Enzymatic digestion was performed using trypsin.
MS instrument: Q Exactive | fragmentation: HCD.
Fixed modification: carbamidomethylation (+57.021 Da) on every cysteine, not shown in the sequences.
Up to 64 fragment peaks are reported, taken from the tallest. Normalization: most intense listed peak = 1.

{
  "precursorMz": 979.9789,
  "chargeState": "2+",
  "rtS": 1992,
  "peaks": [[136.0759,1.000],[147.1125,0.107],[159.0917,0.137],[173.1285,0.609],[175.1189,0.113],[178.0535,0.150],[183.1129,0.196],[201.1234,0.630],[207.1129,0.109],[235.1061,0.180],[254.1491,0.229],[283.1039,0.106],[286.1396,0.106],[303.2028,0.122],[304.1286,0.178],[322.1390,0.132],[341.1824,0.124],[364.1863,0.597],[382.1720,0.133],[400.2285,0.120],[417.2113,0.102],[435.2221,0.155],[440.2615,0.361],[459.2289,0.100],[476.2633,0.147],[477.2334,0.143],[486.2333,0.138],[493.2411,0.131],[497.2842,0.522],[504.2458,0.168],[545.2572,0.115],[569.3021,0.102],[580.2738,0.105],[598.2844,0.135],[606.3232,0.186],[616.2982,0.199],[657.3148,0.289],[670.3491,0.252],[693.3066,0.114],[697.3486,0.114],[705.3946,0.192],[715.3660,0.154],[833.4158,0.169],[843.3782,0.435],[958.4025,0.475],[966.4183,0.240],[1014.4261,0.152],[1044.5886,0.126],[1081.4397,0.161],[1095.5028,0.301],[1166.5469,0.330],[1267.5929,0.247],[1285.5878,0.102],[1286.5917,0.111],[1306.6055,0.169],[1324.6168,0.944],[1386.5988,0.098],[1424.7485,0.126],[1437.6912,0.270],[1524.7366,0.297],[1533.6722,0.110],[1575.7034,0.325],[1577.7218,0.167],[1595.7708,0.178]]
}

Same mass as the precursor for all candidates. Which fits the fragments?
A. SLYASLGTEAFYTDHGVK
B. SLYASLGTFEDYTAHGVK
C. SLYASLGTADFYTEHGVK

It's C: SLYASLGTADFYTEHGVK.

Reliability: 0.99
Assignments:
147.1125 y1
303.2028 y3
440.2615 y4
569.3021 y5
670.3491 y6
833.4158 y7
1095.5028 y9
1166.5469 y10
1267.5929 y11
1324.6168 y12
1437.6912 y13
1524.7366 y14
1595.7708 y15
201.1234 b2
364.1863 b3
435.2221 b4
1306.6055 y12-H2O
183.1129 b2-H2O
417.2113 b4-H2O
504.2458 b5-H2O
173.1285 a2
207.1129 internal YA-CO
235.1061 internal YA
304.1286 internal YAS-H2O
322.1390 internal YAS
136.0759 imm Y